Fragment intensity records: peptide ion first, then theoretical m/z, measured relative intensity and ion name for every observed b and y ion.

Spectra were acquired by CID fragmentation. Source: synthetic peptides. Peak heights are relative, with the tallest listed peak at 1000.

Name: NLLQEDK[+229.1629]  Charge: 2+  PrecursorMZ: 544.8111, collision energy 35
[748.404,1000] y4
[620.345,760] y3
[431.248,580] y5^2+
[341.218,530] b3
[491.303,450] y2
[861.488,360] y5
[228.134,190] b2
[376.276,190] y1
[598.320,190] b5
[469.277,150] b4
[713.346,80] b6
[487.790,70] y6^2+
[374.706,60] y4^2+

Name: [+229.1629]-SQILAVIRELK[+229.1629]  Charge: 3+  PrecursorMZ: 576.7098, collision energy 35
[742.466,1000] b5
[618.402,900] y3
[376.276,720] y1
[841.534,720] b6
[489.360,710] y2
[558.345,660] b3
[555.863,650] b8^2+
[706.464,520] y10^2+
[671.429,470] b4
[620.385,420] b9^2+
[445.261,300] b2
[642.434,290] y9^2+
[676.927,250] b10^2+
[585.892,210] y8^2+
[954.619,150] b7
[529.350,140] y7^2+
[317.202,130] b1
[444.297,120] y5^2+
[387.755,90] y4^2+
[493.832,60] y6^2+
[1057.693,60] y7
[774.503,50] y4
[887.588,50] y5
[986.656,50] y6
[1170.777,50] y8
[188.642,40] y1^2+
[1110.720,20] b8
[1283.861,20] y9
[1352.846,20] b10
[1239.762,10] b9

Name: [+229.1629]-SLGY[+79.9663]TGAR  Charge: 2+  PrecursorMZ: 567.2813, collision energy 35
[959.444,1000] b7
[888.407,680] b6
[704.276,530] y6
[175.119,410] y1
[817.360,410] y7
[317.202,400] b1
[430.286,350] b2
[246.156,330] y2
[730.337,290] b4
[831.385,230] b5
[487.308,190] b3
[404.225,180] y4
[303.178,110] y3
[647.255,80] y5
[324.131,30] y5^2+
[409.184,30] y7^2+

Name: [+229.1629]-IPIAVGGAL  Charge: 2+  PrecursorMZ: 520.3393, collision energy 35
[723.497,1000] b5
[624.428,692] b4
[416.250,615] y5
[317.182,462] y4
[487.287,462] y6
[553.391,462] b3
[697.424,385] y8
[343.254,308] b1
[837.540,308] b7
[780.518,231] b6
[203.139,77] y2
[260.160,77] y3
[440.307,77] b2
[908.577,77] b8

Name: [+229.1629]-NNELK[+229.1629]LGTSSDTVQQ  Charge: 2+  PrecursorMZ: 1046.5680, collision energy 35
[865.390,1000] y8
[973.533,760] b14^2+
[809.446,620] b11^2+
[909.504,420] b13^2+
[859.970,360] b12^2+
[1170.725,110] b6
[922.411,90] y9
[700.383,80] b4
[1392.753,80] y11
[696.880,70] y11^2+
[1057.641,70] b5
[587.299,50] b3
[708.417,40] b9^2+
[751.933,40] b10^2+
[1328.794,40] b8
[1505.837,40] y12
[458.256,30] b2
[1634.880,30] y13
[1818.001,30] b13
[374.203,20] y3
[764.342,20] y7
[817.944,20] y13^2+
[874.965,20] y14^2+
[1035.495,20] y10
[1415.826,20] b9
[1502.858,20] b10
[1617.885,20] b11
[344.213,10] b1
[1227.746,10] b7

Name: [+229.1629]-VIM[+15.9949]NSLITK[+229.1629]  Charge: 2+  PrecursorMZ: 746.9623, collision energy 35
[477.323,1000] y2
[329.239,825] b1
[904.567,663] y6
[442.323,650] b2
[590.407,612] y3
[376.276,538] y1
[1016.601,500] b7
[703.492,450] y4
[790.524,450] y5
[1164.686,450] y8
[1051.602,312] y7
[903.517,300] b6
[589.358,238] b3
[1117.649,200] b8
[526.305,38] y7^2+

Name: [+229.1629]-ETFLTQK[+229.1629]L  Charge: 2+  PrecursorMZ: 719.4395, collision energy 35
[653.892,1000] b7^2+
[1079.666,440] y7
[607.329,430] b3
[831.550,310] y5
[359.213,290] b1
[978.619,290] y6
[489.360,280] y2
[617.418,220] y3
[460.260,200] b2
[821.461,170] b5
[949.519,150] b6
[416.279,60] y5^2+
[359.737,30] y4^2+
[720.413,20] b4

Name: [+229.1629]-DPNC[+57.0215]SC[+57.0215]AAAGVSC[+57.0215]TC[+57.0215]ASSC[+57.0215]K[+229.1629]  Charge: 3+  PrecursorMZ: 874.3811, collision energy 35
[710.370,1000] y4
[1332.587,840] b11
[536.306,620] y2
[623.338,610] y3
[1176.498,490] b9
[1289.549,430] y9
[1034.423,420] b7
[1105.460,410] b8
[376.276,400] y1
[781.408,380] y5
[941.438,320] y6
[1233.519,270] b10
[1042.486,260] y7
[645.278,250] y9^2+
[1202.516,250] y8
[723.323,230] y11^2+
[829.879,220] y14^2+
[758.841,190] y12^2+
[716.323,150] b4
[963.386,150] b6
[345.197,130] b1
[803.356,120] b5
[794.360,110] y13^2+
[1419.619,100] b12
[1445.638,90] y11
[556.293,80] b3
[694.812,80] y10^2+
[1138.973,80] y19^2+
[471.223,60] y6^2+
[521.747,60] y7^2+
[601.762,60] y8^2+
[953.410,60] y16^2+
[909.894,50] y15^2+
[1033.425,50] y17^2+
[1579.650,40] b13
[1388.617,30] y10
[1680.698,30] b14
[442.250,20] b2
[1090.447,20] y18^2+
[1516.676,20] y12
[312.173,10] y3^2+
[1587.713,10] y13

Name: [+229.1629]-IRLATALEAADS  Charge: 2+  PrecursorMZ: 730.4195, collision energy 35
[677.898,1000] b11^2+
[584.866,330] b9^2+
[549.348,320] b8^2+
[620.385,180] b10^2+
[484.826,40] b7^2+
[968.645,40] b7
[1097.688,40] b8
[855.561,30] b6
[428.284,20] b6^2+
[683.477,20] b4
[1168.725,20] b9
[612.439,10] b3